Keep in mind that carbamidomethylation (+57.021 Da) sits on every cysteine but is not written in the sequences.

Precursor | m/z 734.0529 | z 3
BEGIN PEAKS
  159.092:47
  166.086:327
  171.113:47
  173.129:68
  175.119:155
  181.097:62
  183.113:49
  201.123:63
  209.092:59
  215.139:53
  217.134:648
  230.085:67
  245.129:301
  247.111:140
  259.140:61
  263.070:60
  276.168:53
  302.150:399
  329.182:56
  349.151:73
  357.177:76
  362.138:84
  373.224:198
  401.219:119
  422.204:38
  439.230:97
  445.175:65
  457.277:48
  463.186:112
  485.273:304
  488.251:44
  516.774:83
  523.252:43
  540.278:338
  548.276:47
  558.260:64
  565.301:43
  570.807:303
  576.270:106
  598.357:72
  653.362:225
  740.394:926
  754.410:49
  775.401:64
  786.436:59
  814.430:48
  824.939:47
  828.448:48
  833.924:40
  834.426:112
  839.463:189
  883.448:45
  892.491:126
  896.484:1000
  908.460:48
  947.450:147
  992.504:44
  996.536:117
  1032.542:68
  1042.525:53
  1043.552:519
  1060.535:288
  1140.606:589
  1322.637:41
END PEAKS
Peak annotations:
mz,ion
896.48,y(8)
740.39,y(6)
217.13,int(PF-28)
1140.61,y(10)
1043.55,y(9)
302.15,int(PFG)
540.28,y(4)
570.81,y(10)(2+)
245.13,int(PF)
1060.54,b(10)
653.36,y(5)
839.46,y(7)
175.12,y(1)
947.45,b(9)
247.11,b(2)
401.22,int(PFGV)
996.54,b(10)-64
463.19,b(4)
576.27,b(5)
439.23,y(3)
362.14,b(3)
357.18,int(AN[+0.9840]GI)
173.13,int(SI-28)
1032.54,a(10)
445.18,b(4)-18
775.40,b(7)
558.26,b(5)-18
201.12,int(SI)
259.14,y(2)-17
263.07,int(M[+15.9949]D)
276.17,y(2)
215.14,int(TL)
1042.53,b(10)-18
183.11,b(2)-64
171.11,int(GI)
548.28,a(5)
883.45,b(9)-64
488.25,int(PFGVS)
523.25,y(4)-17
422.20,y(3)-17
Best candidate: VM[+15.9949]DTLKAN[+0.9840]GIPFGVSITYTR, probable, 95%
Mods: oxidation on M2 and deamidation on N8
Formula: C98H158N24O31S
Theoretical neutral mass: 2199.1246 Da
Explained intensity: 79%
Backbone bonds with an ion: 16 of 19
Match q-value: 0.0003
Taxon: Coprothermobacter proteolyticus
Observed mass: 2199.137 Da
Order taken from the database: V1-M2, K6-A7, N8-G9

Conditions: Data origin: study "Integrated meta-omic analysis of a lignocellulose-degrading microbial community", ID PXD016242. Sample conditions: organism: SEM1b microbial consortium (Ruminiclostridium thermocellum, Coprothermobacter proteolyticus, Methanothermobacter thermautotrophicus and others); material: cells from culture; medium: spruce cellulose medium; time: 23 h. Proteolysis was carried out with trypsin. Acquisition: HCD on Q Exactive.